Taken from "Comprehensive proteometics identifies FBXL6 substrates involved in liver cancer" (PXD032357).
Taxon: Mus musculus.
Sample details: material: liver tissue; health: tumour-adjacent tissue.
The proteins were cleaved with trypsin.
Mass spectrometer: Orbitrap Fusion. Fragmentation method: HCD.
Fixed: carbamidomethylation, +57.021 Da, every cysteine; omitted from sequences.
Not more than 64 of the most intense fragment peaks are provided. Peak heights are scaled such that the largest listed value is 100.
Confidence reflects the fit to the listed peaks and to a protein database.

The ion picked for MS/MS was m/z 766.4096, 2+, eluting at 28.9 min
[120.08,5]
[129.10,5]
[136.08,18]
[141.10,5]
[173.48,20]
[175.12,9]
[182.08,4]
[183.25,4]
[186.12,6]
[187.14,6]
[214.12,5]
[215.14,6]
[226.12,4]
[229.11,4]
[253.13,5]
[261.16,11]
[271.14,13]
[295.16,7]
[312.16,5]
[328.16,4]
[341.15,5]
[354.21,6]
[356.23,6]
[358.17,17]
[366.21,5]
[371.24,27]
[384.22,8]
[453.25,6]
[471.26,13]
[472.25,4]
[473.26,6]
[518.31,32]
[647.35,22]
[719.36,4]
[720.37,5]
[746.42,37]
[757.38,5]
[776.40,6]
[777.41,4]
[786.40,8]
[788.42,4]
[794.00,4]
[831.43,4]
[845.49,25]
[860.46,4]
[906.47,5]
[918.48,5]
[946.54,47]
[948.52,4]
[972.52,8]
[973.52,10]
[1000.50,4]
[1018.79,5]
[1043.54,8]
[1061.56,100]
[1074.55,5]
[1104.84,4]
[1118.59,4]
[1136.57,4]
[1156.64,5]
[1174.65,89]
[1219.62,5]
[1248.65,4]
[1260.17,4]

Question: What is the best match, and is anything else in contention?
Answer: DK[+114.0429]LDTVVEFPVR
Estimated confidence: confident, 99%

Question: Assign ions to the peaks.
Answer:
* 120.08 = F immonium
* 175.12 = y1+
* 341.15 = b2-NH3+
* 354.21 = y3-NH3+
* 356.23 = internal K[+114.0429]L
* 358.17 = b2+
* 371.24 = y3+
* 453.25 = b3-H2O+
* 471.26 = b3+
* 518.31 = y4+
* 647.35 = y5+
* 746.42 = y6+
* 786.40 = b6+
* 845.49 = y7+
* 946.54 = y8+
* 1061.56 = y9+
* 1156.64 = y10-H2O+
* 1174.65 = y10+

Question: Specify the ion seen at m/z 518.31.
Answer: At m/z 518.31 the ion is y4+, which denotes the last 4 residues (FPVR), charge 1+.